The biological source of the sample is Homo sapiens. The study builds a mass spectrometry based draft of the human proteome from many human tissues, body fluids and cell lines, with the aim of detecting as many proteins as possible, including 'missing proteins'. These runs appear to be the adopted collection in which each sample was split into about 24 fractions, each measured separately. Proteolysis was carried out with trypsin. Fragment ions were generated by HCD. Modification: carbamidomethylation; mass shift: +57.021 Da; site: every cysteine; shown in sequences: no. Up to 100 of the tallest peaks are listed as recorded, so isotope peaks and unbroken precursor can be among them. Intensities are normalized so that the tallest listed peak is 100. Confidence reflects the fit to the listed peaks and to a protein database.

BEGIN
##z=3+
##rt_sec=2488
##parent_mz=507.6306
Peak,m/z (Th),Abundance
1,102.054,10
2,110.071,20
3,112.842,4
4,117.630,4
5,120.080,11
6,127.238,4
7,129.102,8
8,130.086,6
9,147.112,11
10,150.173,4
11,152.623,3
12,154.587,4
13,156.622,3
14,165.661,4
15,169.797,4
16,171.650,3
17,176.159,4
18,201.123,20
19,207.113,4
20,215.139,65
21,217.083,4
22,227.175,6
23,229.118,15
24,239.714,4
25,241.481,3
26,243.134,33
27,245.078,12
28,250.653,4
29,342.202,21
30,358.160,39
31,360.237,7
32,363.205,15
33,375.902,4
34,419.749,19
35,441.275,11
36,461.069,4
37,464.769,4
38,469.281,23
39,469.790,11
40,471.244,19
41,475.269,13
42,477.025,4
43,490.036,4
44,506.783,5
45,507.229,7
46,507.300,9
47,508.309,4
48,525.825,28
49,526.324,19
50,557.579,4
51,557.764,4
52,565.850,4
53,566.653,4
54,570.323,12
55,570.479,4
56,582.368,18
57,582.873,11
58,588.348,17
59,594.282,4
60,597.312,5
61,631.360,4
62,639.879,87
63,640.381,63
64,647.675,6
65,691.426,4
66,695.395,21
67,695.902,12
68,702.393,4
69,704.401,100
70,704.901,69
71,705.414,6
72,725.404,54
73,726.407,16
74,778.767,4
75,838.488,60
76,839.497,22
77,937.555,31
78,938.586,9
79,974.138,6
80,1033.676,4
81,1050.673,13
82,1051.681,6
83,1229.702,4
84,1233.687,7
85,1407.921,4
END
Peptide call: IEDILVLHLDRGK (0.99)
Modifications: none
Calculated monoisotopic mass: 1519.8722 Da
Mass error: -1.5 ppm
Matched intensity: 80%
Observed mass: 1519.870 Da
Ions assigned:
immonium E	102.05
immonium H	110.07
y1-H2O	129.10
y1-NH3	130.09
y1	147.11
internal DI-CO	201.12
a2	215.14
internal ED-CO	217.08
internal IL	227.18
internal DI	229.12
b2	243.13
internal ED	245.08
internal DIL	342.20
b3	358.16
y3	360.24
y6(2+)	363.21
y7(2+)	419.75
y8(2+)	469.28
b4	471.24
y4	475.27
y9(2+)	525.83
y9(2+) 13C	526.32
y10(2+)	582.37
y10(2+) 13C	582.87
y5	588.35
y11-NH3(2+)	631.36
y11(2+)	639.88
y11(2+) 13C	640.38
y12-H2O(2+)	695.40
y12-H2O(2+) 13C	695.90
y12(2+)	704.40
y12(2+) 13C	704.90
y6	725.40
y6 13C	726.41
y7	838.49
y7 13C	839.50
y8	937.56